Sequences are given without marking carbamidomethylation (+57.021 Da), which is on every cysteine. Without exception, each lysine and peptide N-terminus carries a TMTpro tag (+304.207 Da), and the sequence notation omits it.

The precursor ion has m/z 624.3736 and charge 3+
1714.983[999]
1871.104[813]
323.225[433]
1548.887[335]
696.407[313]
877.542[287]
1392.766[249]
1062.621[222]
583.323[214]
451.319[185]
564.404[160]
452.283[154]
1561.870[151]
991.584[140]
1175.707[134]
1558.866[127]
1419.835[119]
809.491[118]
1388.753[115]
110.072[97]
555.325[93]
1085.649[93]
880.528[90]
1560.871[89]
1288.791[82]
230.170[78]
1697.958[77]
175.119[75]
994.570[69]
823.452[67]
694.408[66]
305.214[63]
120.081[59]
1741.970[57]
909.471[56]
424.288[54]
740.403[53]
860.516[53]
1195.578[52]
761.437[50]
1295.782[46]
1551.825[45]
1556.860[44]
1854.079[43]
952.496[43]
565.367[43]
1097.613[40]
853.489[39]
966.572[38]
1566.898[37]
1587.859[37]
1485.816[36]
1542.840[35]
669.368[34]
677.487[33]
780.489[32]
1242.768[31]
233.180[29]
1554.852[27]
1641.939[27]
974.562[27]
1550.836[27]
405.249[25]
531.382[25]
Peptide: FFPISKDRPR
Confidence in the match: strong
Next best: none close
Modified residues: only the fixed ones | Calculated monoisotopic mass: 1870.1074 Da | Cleavages seen: 4 of 9 | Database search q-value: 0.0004 | Source protein: Translation initiation factor eIF2B subunit epsilon (EIF2B5, A0A9F2QZE3) | Order not shown by the fragments: F2-P3, S5-P9
Peaks accounted for:
120.081 → imm(F)
175.119 → y1
305.214 → intact tag
424.288 → a1
452.283 → b1
696.407 → b3
809.491 → b4
1062.621 → y6
1175.707 → y7
1419.835 → y9
1871.104 → precursor

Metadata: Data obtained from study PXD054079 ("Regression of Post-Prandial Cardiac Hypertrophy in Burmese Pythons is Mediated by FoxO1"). The sample originates from Python bivittatus. Experimental condition: material: heart ventricle tissue; mixed: pooled feeding timepoints (TMT multiplex). Peptides were generated by digestion with trypsin. Spectra were acquired on Q Exactive HF-X. The peak lists were processed by MaxQuant, which moves fragments of known charge to their 1+ m/z.